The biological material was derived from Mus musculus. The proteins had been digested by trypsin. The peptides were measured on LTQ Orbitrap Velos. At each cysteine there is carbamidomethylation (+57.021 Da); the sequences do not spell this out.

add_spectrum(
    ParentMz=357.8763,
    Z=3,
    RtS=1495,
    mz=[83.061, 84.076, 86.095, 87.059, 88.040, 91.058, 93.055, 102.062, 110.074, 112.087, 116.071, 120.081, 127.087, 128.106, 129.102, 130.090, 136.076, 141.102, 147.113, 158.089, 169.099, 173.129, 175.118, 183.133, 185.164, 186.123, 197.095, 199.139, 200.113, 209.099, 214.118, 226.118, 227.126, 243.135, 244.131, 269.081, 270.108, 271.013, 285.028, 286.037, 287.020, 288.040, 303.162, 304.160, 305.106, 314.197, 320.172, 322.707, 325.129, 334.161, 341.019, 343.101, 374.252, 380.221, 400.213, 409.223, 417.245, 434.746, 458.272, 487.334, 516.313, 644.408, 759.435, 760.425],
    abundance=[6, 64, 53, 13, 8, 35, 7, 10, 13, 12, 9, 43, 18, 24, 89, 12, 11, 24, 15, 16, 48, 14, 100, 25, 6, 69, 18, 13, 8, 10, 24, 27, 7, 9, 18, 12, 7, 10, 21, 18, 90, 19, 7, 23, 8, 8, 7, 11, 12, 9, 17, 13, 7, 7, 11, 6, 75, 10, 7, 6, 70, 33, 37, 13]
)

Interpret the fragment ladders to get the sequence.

In neutral form, the 3+ precursor at m/z 357.8763 has a mass of 1070.607 Da.

y fragments, read from the C-terminus, starting with one water and one proton (19.018):
y1 175.118: +156.100 = R
y2 304.160: +129.042 = E
y3 417.245: +113.085 = L/I
y4 516.313: +99.068 = V
y5 644.408: +128.095 = K
y6 759.435: +115.027 = D
Remainder from the last y ion to MH+: 312.18 = an unassigned stretch

What the steps support is (312.18 Da)DKVLER; they leave the rest open. L stands for leucine or isoleucine, which have the same mass.

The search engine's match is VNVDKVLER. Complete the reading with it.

312.18 = VNV (calculated 312.180)
Total: 1070.608 Da calculated, 1070.607 Da from the precursor.

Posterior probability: 0.99
Ion assignments: 86.10 [imm(L/I)], 88.04 [imm(D)], 112.09 [imm(R-NH3)], 175.12 [y1], 186.12 [a2], 214.12 [b2], 304.16 [y2], 314.20 [y5-NH3^2+], 322.71 [y5^2+], 380.22 [y6^2+], 417.25 [y3], 516.31 [y4], 644.41 [y5], 759.44 [y6]